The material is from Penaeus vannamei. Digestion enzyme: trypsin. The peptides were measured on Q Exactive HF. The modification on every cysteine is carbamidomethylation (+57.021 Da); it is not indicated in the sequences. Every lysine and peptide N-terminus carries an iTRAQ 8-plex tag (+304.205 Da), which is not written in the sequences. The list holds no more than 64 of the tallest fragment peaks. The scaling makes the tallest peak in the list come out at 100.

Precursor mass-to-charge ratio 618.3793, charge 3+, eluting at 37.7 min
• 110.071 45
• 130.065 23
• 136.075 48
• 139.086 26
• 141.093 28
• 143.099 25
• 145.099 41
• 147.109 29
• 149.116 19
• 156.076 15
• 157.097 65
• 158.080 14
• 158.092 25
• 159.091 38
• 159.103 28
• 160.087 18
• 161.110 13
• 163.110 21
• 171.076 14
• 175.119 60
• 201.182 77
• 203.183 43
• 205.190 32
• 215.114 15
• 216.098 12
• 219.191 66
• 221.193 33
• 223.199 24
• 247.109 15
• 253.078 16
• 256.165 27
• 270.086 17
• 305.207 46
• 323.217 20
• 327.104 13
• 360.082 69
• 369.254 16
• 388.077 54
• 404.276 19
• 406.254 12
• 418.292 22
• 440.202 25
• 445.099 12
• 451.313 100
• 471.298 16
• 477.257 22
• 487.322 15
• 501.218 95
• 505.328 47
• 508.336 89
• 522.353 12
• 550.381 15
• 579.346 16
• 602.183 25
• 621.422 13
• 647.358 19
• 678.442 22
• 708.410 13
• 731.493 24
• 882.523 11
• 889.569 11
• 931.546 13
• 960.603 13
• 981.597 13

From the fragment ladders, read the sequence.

The precursor's neutral mass is 1852.116 Da, given m/z 618.3793 and charge 3+.

The y ladder begins at 19.018 (water plus a proton) and is read from the C-terminus:
y1 451.313: +432.295 = K(+304.21)
y2 508.336: +57.023 = G
y3 621.422: +113.086 = L/I
y4 678.442: +57.020 = G
Whole peptide (MH+) minus the last y ion: 1174.68 = a stretch of undetermined residues

b series read N-terminus first; origin at a proton (1.007):
b1 406.254: +405.247 = T with the terminal +304.21
b2 505.328: +99.074 = V
b4 731.493: +226.165 = possibly L/I + L/I
b6 889.569: +158.076 = a gap consistent with A + S, or G + T
b7 960.603: +71.034 = A

Given the precursor mass, the b ion at 960.603 and the y ion at 678.442 break bonds that are 215.09 apart: a gap consistent with N + T, or Q + S

These steps get as far as TV{226.165}{158.076}A{215.09}GLGK, leaving the gaps open. Each L may be isoleucine.

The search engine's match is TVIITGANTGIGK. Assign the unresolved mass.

The gap of 226.165 is II, calculated 226.168.
The gap of 158.076 is TG, calculated 158.069.
The gap of 215.09 is NT, calculated 215.091.
Total: 1852.124 Da calculated, 1852.116 Da from the precursor.

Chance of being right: 99%
Annotation: b1 (406.254) | y1 (451.313) | b2-H2O (487.322) | b2 (505.328) | y2 (508.336) | y3 (621.422) | y4 (678.442) | b4 (731.493) | b6 (889.569) | b7 (960.603)